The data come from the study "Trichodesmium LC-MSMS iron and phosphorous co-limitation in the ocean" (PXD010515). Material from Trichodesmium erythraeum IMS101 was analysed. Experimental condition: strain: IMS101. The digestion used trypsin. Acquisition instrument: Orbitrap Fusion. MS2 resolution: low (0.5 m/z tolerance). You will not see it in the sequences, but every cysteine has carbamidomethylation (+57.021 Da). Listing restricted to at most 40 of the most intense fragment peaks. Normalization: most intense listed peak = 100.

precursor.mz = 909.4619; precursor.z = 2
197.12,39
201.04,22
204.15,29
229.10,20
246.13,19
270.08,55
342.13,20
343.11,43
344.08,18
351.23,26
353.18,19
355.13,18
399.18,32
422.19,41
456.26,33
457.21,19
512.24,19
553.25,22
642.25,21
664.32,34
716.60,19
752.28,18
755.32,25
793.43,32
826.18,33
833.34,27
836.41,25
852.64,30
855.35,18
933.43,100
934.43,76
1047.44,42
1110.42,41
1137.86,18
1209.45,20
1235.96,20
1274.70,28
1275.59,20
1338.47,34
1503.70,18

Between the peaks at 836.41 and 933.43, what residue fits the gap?
The step is 97.02; proline (P) has residue mass 97.05 and matches it.

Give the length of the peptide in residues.
The peptide is 17 residues long.

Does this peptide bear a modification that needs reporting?
None.

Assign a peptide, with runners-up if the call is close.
{"ITTPMNLNPGDEIAFGK": "firm, 99%"}

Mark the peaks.
197.12: b2-H2O
204.15: y2
351.23: y3
422.19: y4
664.32: y6
752.28: y14++
836.41: y8
933.43: y9
934.43: y9 isotope
1047.44: y10
1274.70: y12
1275.59: y12 isotope

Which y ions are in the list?
y2, y3, y4, y6, y8, y9, y10, y12 and y14.

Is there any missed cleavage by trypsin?
Count: 0.

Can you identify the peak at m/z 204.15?
The peak at m/z 204.15 comes from y2, that is, the last 2 residues (GK), charge 1+.

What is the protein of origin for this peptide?
FHA domain containing protein (Tery_3335, Q10Z86), residues 214 to 230.